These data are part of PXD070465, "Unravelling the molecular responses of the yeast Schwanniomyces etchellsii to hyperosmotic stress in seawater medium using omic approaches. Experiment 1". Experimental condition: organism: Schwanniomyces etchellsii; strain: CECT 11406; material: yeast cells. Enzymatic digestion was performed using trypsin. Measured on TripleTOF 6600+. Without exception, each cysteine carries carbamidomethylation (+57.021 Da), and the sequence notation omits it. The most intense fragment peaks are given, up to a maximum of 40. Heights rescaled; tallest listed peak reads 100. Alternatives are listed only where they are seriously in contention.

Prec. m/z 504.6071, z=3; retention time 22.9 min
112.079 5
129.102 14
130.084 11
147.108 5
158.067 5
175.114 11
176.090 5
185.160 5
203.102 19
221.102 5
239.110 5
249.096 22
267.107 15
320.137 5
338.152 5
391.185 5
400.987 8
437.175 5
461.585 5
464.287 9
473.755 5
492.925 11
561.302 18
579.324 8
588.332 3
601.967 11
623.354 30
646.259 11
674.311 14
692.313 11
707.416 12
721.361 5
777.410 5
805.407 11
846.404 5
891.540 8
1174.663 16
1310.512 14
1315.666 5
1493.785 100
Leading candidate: EHAPWALKDFGIK
Reliability: confident, 99%
Mass error: +4.1 ppm; Intensity explained: 46%; Backbone bonds with an ion: 7 of 12; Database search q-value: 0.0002; Neutral mass: 1510.799 Da; Stretches of unproven order: E1-H2, P4-W5, F10-K13
Labelled peaks:
m/z 129.102: y1-H2O+
m/z 130.084: y1-NH3+
m/z 239.110: a2+
m/z 249.096: b2-H2O+
m/z 267.107: b2+
m/z 320.137: b3-H2O+
m/z 338.152: b3+
m/z 464.287: y4+
m/z 561.302: y5-H2O+
m/z 579.324: y5+
m/z 623.354: y11++
m/z 674.311: b6-H2O+
m/z 692.313: b6+
m/z 707.416: y6+
m/z 777.410: a7+
m/z 805.407: b7+
m/z 891.540: y8+
m/z 1174.663: y10+